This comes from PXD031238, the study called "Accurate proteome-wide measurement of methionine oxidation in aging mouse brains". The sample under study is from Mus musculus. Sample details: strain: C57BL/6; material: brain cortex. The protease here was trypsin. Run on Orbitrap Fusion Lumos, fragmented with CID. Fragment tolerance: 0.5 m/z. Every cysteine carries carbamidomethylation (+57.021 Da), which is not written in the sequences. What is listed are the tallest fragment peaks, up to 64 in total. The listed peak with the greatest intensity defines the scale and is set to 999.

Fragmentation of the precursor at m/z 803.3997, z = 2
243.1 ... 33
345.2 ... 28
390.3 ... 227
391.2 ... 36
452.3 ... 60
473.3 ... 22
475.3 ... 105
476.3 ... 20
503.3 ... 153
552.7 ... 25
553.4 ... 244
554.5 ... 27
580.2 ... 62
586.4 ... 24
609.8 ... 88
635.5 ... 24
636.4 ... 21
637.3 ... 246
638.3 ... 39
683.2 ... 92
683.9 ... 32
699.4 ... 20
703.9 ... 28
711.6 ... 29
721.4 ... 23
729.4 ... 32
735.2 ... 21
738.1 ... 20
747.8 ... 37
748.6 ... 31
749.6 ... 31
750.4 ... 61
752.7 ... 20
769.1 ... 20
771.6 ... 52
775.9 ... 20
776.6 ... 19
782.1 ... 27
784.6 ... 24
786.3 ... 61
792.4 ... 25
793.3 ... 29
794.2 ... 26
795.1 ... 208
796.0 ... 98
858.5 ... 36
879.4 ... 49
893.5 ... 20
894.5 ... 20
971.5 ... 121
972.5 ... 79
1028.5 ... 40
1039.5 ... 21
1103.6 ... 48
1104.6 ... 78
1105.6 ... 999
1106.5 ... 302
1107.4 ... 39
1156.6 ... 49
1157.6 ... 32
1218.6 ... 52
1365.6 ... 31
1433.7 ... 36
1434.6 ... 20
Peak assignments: 1103.6 [y9]; 243.1 [b2]; 390.3 [b3]; 503.3 [b4]; 729.4 [b6]; 858.5 [b7]; 971.5 [b8]; 1028.5 [b9]; 1156.6 [b10]; 475.3 [a4]; 391.2 [b3 iso1]; 972.5 [b8 iso1]; 1157.6 [b10 iso1]
Top candidate: LEFLPEEIGQM[Oxidation]QR
ID confidence: firm, 99%
Other candidates: none
Modified residues: oxidation on M11; Molecular formula: C70H112N18O23S; Monoisotopic mass: 1604.7868 Da; Share of listed intensity explained: 21%; Cleavages seen: 8 of 12; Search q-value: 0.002; From protein: Leucine-rich repeat-containing protein 7 (Lrrc7, Q80TE7)